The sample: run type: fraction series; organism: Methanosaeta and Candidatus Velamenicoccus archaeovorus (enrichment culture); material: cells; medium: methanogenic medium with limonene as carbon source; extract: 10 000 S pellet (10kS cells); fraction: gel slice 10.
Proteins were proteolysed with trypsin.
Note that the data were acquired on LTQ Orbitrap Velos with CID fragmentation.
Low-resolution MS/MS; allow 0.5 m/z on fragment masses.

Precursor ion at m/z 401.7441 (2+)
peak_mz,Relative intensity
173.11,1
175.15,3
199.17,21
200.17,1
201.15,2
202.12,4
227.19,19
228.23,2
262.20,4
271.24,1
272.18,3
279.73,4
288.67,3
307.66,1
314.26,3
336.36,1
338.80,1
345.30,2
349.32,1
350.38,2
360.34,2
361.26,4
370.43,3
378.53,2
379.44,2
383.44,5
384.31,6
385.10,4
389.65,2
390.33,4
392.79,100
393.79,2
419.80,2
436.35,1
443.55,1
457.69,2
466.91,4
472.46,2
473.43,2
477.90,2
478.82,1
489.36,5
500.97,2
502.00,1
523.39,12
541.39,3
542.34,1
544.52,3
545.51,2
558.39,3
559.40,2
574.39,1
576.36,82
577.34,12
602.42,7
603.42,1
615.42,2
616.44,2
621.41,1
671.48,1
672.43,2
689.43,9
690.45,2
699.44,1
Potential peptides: {"LLSQVSR": 0.98}
Monoisotopic mass: 801.4709 Da
Precursor mass error: +3.5 ppm
Bond coverage: 6 of 6
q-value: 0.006
Residues whose order the peaks leave open: none
Peak identities: 175.15 y1, 199.17 a2, 227.19 b2, 262.20 y2, 288.67 y5^2+, 314.26 b3, 361.26 y3, 392.79 p-H2O^2+, 489.36 y4, 523.39 b5-H2O, 541.39 b5, 558.39 y5-H2O, 576.36 y5, 577.34 y5 13C, 672.43 y6-NH3, 689.43 y6, 690.45 y6 13C